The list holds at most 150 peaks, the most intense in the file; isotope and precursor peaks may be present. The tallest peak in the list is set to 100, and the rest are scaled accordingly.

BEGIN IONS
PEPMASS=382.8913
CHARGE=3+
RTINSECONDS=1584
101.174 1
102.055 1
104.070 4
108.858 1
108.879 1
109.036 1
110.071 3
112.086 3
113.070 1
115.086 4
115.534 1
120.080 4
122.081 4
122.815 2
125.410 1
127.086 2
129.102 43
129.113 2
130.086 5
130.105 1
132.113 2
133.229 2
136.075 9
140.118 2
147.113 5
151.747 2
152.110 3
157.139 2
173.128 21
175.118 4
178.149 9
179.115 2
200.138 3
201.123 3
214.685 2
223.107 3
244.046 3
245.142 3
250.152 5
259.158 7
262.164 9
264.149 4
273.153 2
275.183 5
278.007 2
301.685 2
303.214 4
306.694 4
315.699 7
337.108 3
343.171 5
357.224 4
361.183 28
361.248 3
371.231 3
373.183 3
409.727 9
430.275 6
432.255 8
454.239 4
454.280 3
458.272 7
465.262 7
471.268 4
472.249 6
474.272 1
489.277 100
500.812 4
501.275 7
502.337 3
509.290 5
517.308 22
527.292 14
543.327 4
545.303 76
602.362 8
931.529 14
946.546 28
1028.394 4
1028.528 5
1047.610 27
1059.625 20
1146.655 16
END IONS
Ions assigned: y1+ +K = 147.113; y2+ +R = 303.214; y2++ = 152.110; y3+ +E = 432.255; y4+ +G = 489.277; y4++ = 245.142; y5+ +I = 602.362; y5++ = 301.685; y8+ +RTS = 946.546; y9+ +L = 1059.625; b2+ +SL = 201.123; b3+ +R = 357.224; b3++ = 179.115; b4+ +T = 458.272; b5+ +S = 545.303; b5++ = 273.153; y1-H2O+ = 129.102; y1-NH3+ = 130.086; y4-H2O+ = 471.268; y4-NH3+ = 472.249; y8-NH3++ = 465.262; b5-H2O+ = 527.292; b5-H2O++ = 264.149; a2+ = 173.128; a4+ = 430.275; a5+ = 517.308; parent+ = 1146.655; internal GER = 343.171; imm(E) = 102.055; imm(R-NH3) = 112.086; imm(R) = 129.113; y1-H2O+ 13C = 130.105
Proposed sequence: SLRTSIGERK - confident
Elemental formula: C47H87N17O16
Bonds covered: 9 of 9
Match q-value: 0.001
Order taken from the database: none

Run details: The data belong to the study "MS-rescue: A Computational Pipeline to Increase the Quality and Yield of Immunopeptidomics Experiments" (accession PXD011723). Sample source (organism): Homo sapiens. Experimental condition: strain: Jurkat; material: cells; health: T-cell acute lymphoblastic leukemia; treatment: lysis with Triton X-100; dose: 0.113% (w/v); detergent concentration: high relative to critical micelle concentration; extract: HLA class I immunoprecipitation (W6/32); fraction: pooled even fractions. Digestion protocol: none (no protease). Instrument | Orbitrap Fusion Lumos.